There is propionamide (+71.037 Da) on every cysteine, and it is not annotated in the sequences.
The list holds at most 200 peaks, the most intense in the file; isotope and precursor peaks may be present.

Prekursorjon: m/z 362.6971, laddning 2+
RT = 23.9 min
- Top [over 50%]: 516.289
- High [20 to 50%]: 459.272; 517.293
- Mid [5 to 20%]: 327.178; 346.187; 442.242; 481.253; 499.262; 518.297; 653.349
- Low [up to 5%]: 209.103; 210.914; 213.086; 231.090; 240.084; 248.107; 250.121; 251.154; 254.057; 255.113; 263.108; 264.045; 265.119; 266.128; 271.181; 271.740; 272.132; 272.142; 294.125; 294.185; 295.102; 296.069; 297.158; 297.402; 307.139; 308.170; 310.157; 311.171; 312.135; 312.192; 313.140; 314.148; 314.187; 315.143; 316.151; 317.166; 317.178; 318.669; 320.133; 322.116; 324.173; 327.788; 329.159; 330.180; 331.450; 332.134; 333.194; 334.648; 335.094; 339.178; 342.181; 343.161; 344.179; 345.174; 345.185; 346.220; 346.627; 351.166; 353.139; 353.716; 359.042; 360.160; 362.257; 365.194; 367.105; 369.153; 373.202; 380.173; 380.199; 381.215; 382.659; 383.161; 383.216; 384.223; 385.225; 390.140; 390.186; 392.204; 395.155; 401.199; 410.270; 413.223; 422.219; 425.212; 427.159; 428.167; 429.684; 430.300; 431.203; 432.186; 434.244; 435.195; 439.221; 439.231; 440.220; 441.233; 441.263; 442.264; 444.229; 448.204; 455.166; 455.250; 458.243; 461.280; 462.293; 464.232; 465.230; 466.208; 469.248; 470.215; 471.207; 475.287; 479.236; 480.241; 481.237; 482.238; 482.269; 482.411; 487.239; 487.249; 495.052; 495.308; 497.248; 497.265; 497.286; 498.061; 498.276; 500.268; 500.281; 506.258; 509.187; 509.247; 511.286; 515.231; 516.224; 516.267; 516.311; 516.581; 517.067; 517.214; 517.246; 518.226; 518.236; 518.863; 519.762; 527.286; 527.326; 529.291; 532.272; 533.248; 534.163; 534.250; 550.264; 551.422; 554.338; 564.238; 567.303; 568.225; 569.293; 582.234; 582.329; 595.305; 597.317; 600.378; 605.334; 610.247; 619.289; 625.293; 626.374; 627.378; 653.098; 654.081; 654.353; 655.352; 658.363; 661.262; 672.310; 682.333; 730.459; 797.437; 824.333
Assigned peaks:
b2 209.103
b3 266.128
y2-NH3 272.132
int HGL 308.170
y6-NH3^2 318.669
y6^2 327.178
y3-NH3 329.159
y3 346.187
int HGLG 365.194
y4-NH3 442.242
y4 459.272
y5-NH3 499.262
y5-NH3+i 500.268
y5 516.289
b6-H2O 532.272
b6-NH3 533.248
b6-NH3+i 534.250
b6 550.264
y6 653.349
y6+i 654.353
Match: AHGLGNR
How sure: 95%
Calculated monoisotopic mass: 723.3776 Da | Precursor mass error: +2.8 ppm | Explained intensity: 46% | Cleavages seen: 5 of 6 | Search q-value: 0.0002 | Source protein: Delta-aminolevulinic acid dehydratase (ALAD, P13716) | Position in protein: 184-190 | Measured neutral mass: 723.380 Da

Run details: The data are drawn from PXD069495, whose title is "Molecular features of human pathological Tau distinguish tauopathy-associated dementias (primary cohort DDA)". The sample was sourced from Homo sapiens. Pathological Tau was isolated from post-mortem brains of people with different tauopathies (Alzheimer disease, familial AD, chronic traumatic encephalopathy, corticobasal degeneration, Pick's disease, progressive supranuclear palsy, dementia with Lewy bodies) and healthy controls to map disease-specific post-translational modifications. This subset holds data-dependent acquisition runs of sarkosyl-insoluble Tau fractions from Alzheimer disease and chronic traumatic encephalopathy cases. Experimental condition: material: cerebral cortex; clinical group: Alzheimer disease; extract: sarkosyl-insoluble fraction. The proteins had been digested by trypsin. The mass spectrometer was timsTOF Pro.